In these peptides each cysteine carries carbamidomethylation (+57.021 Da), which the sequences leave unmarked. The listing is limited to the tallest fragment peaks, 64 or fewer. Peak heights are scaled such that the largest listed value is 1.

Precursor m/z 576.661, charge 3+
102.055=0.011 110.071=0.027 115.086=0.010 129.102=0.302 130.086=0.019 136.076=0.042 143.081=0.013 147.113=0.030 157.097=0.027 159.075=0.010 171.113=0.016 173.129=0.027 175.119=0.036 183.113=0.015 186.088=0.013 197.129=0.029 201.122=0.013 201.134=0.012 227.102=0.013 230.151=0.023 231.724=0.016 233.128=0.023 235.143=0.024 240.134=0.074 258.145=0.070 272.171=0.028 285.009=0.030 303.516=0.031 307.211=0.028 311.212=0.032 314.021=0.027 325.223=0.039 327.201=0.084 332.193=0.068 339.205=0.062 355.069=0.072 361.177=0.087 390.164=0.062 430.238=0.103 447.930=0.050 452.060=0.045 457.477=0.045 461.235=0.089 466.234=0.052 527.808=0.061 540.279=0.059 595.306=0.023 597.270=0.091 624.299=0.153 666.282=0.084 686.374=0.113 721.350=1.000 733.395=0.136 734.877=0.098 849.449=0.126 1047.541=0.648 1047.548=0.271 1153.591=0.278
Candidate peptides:
1. GVTVKPVPTKPYEGQK	firm
Modified residues: none; Calculated monoisotopic mass: 1726.9618 Da; Matched intensity: 54%; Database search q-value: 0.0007; Species: Chlamydomonas reinhardtii; Observed mass: 1726.961 Da
Peak assignments:
102.055 imm. E
129.102 a_2
130.086 y_1-NH3
136.076 imm. Y
147.113 y_1
157.097 b_2
173.129 int VT-CO
183.113 int VT-H2O
186.088 int GQ
197.129 int PV
201.122 int VT
230.151 a_3
240.134 b_3-H2O
258.145 b_3
325.223 int VKP
327.201 int PTK
332.193 y_3
339.205 b_4-H2O
361.177 y_6(2+)
390.164 int PYE
461.235 y_4
624.299 y_5
721.350 y_6
849.449 y_7
1047.548 y_9

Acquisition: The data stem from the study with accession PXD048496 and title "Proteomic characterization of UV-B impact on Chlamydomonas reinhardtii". Sample origin: Chlamydomonas reinhardtii. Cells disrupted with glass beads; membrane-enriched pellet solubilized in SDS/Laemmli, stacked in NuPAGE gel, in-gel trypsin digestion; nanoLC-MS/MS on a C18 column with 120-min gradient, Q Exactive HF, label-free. Sample conditions: material: cells, membrane-enriched pellet; treatment: control (UV-B blocked); time: 16 h; medium: High Salt Medium. Digest: trypsin. Spectra were acquired on Q Exactive HF.